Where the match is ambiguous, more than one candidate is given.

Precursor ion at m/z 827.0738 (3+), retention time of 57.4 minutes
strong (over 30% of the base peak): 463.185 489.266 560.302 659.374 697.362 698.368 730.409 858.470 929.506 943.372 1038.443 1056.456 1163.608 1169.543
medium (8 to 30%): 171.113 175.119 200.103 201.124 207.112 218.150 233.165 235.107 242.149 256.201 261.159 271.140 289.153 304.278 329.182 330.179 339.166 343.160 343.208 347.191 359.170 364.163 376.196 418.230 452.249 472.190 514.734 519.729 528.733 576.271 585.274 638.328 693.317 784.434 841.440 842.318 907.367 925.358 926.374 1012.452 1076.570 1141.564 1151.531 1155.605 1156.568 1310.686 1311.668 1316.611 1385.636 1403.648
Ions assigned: {"218.150": "y2", "347.191": "y3", "418.230": "y4", "489.266": "y5", "560.302": "y6", "659.374": "y7", "730.409": "y8", "858.470": "y9", "929.506": "y10", "1076.570": "y11", "1163.608": "y12", "1310.686": "y13", "842.318": "b7", "943.372": "b8", "472.190": "b8++", "1056.456": "b9", "528.733": "b9++", "1169.543": "b10", "585.274": "b10++", "1316.611": "b11", "1403.648": "b12", "201.124": "y2-NH3", "329.182": "y3-H2O", "841.440": "y9-NH3", "925.358": "b8-H2O", "463.185": "b8-H2O++", "1038.443": "b9-H2O", "519.729": "b9-H2O++", "1151.531": "b10-H2O", "576.271": "b10-H2O++", "1385.636": "b12-H2O", "693.317": "b12-H2O++", "171.113": "internal GI", "200.103": "internal AQ", "207.112": "internal FS-CO", "233.165": "internal LF-CO", "235.107": "internal FS", "242.149": "internal AVA", "261.159": "internal LF", "271.140": "internal AQA", "343.160": "internal AAAE"}
Leading candidate: EGIHC[Carbamidomethyl]NMTLLFSFAQAVAAAEAK
How sure: near certain
Mods: carbamidomethylation on C5
Monoisotopic mass: 2478.2036 Da
Precursor error: -1.6 ppm
Matched intensity: 76%
Bond coverage: 15 of 22
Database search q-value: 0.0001
From protein: transaldolase (TGGT1_229360, S7V2K7)
Location: 370-392
Precursor neutral mass: 2478.200 Da

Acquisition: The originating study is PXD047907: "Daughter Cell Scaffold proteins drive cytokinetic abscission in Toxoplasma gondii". Taxon: Toxoplasma gondii GT1. The proteins had been digested by trypsin. The instrument was Q Exactive.